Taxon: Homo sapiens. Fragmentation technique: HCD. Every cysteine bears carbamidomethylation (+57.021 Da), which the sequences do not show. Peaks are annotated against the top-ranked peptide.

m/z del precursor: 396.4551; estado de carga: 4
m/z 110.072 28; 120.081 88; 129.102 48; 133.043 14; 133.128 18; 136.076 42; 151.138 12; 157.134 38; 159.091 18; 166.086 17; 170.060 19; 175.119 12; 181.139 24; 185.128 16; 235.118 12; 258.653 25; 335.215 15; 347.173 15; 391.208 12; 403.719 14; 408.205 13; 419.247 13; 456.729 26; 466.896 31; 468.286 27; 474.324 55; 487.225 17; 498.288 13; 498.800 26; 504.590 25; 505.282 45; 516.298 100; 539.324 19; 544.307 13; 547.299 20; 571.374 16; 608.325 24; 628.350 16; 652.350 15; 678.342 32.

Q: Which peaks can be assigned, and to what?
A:
- 175.119: y1 +R
- 547.299: y4 +CLV
- 678.342: y5 +M
- 408.205: y6 2+ +H
- 456.729: y7 2+ +P
- 466.896: y11 3+
- 504.590: y12 3+ +L
- 185.128: b2 +AL
- 157.134: a2
- 487.225: internal NSRE
- 110.072: imm(H)
- 133.043: imm(C(cam))

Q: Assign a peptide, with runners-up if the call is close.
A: ALNSREPHMCLVR
Est. probability: 99%

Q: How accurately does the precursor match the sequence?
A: Error +2.8 ppm vs. calculated m/z 396.4540.